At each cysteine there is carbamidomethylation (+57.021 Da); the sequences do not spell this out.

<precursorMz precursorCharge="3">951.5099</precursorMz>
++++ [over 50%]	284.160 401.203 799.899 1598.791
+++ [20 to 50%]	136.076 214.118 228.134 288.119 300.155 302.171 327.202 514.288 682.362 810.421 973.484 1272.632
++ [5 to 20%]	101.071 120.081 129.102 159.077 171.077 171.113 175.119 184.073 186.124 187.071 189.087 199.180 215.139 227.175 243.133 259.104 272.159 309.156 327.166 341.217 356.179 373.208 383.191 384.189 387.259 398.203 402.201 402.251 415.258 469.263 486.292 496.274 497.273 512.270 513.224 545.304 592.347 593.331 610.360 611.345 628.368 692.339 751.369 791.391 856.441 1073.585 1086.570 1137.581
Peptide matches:
1. STLINVLTGELIPTQGEIYQHE(me)NIR (prob. 90%)
Modifications: methylation on E22; Molecular formula: C126H206N34O41; Calculated monoisotopic mass: 2851.5080 Da; Explained intensity: 80%; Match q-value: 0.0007; Taxon: Neurospora crassa; Observed mass: 2851.508 Da
Assignments: y1 (175.119), y4 (545.304), y5 (682.362), y6 (810.421), y7 (973.484), y8 (1086.570), y10 (1272.632), y12²⁺ (751.369), y13 (1598.791), y13²⁺ (799.899), y14²⁺ (856.441), b2 (189.087), b3 (302.171), b4 (415.258), b6 (628.368), y11-NH3²⁺ (692.339), y13-NH3²⁺ (791.391), b2-H2O (171.077), b3-H2O (284.160), b5-NH3 (512.270), b6-H2O (610.360), b6-NH3 (611.345), a4 (387.259), internal TG (159.077), internal NV-CO (186.124), internal GE (187.071), internal LI-CO (199.180), internal NV (214.118), internal TL (215.139), internal LI (227.175), internal IN (228.134), internal EL (243.133), internal LTG (272.159), internal TGE (288.119), internal GEL (300.155), internal PTQ-H2O (309.156), internal PTQ (327.166), internal INV (327.202), internal LIN (341.217), internal PTQG (384.189), internal LTGE (401.203), Q immonium (101.071), Y immonium (136.076)

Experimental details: In terms of species, the sample is from Neurospora crassa. Protein digestion was performed with trypsin. Data were collected on Q Exactive.